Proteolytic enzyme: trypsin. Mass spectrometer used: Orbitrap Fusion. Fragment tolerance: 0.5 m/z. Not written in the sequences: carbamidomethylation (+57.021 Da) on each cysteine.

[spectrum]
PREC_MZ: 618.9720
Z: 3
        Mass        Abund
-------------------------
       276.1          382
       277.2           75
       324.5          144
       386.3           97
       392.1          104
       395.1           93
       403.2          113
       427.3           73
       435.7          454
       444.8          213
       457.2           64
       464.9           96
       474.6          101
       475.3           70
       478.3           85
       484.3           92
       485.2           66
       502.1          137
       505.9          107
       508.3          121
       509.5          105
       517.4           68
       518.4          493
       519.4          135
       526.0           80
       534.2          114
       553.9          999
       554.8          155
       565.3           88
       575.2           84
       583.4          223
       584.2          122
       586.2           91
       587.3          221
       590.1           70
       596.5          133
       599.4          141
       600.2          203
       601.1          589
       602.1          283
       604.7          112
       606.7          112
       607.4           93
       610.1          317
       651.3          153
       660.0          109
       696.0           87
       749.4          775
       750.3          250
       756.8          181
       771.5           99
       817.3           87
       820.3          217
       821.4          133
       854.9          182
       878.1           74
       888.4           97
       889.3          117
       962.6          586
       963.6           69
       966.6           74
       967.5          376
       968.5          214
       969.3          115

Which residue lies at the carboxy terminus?
Lysine, written K.

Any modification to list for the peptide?
No, none to report.

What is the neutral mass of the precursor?
1853.894 Da, where the mass equals 3 times (m/z − 1.00728).

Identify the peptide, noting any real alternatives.
1. HDAPPGLTVFAPDDGAFK (0.99)

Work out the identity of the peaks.
276.1 y_2-H2O | 403.2 b_4-H2O | 435.7 b_9-H2O^2 | 444.8 b_9^2 | 484.3 y_9^2 | 518.4 b_5 or b_10^2 | 553.9 b_11^2 | 575.2 b_6 | 660.0 b_13^2 | 749.4 y_7 | 750.3 y_7 iso1 | 771.5 b_8-H2O | 820.3 y_8 | 821.4 y_8 iso1 | 854.9 b_17^2 | 888.4 b_9 | 967.5 y_9 | 968.5 y_9 iso1

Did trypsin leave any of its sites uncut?
Count: 0.

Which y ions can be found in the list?
y7, y8 and y9.